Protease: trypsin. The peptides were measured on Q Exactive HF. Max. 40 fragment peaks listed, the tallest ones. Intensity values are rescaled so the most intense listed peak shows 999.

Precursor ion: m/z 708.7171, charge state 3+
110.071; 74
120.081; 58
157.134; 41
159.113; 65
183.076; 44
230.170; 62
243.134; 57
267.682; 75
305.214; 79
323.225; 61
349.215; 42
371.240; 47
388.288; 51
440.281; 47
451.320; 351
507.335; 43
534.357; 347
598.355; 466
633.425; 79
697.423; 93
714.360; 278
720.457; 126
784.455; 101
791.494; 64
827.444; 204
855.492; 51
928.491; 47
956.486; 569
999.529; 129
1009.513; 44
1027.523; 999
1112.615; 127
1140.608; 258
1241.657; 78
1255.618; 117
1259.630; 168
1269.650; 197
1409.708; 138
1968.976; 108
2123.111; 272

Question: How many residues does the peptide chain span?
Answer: The peptide has 16 residues.

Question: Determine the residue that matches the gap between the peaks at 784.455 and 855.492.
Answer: A residue mass of 71.037, that of alanine (A), matches the observed gap of 71.037.

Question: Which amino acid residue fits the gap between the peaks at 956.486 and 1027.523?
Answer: The interval measures 71.037 and matches alanine (A), residue mass 71.037.

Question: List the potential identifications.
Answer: TIRPMDIEAIEASVM[Oxidation]K[TMTpro]
ID confidence: 0.99

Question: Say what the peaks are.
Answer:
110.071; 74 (unassigned)
120.081; 58 (unassigned)
157.134; 41 (unassigned)
159.113; 65 (unassigned)
183.076; 44 (unassigned)
230.170; 62 (unassigned)
243.134; 57 (int IE)
267.682; 75 (unassigned)
305.214; 79 (cleaved tag)
323.225; 61 (unassigned)
349.215; 42 (y3^2)
371.240; 47 (b3)
388.288; 51 (unassigned)
440.281; 47 (unassigned)
451.320; 351 (y1)
507.335; 43 (unassigned)
534.357; 347 (y2-64)
598.355; 466 (y2)
633.425; 79 (y3-64)
697.423; 93 (y3)
714.360; 278 (b6)
720.457; 126 (y4-64)
784.455; 101 (y4)
791.494; 64 (y5-64)
827.444; 204 (b7)
855.492; 51 (y5)
928.491; 47 (a8)
956.486; 569 (b8)
999.529; 129 (a9)
1009.513; 44 (b9-18)
1027.523; 999 (b9)
1112.615; 127 (a10)
1140.608; 258 (b10)
1241.657; 78 (a11)
1255.618; 117 (unassigned)
1259.630; 168 (unassigned)
1269.650; 197 (b11)
1409.708; 138 (b13-18)
1968.976; 108 (unassigned)
2123.111; 272 (unassigned)

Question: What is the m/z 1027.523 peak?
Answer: The peak at m/z 1027.523 is the ion b9, which here means the first 9 residues (TIRPMDIEA), charge 1+.

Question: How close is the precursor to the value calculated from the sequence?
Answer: Error in ppm: +0.2 (calculated m/z 708.7170).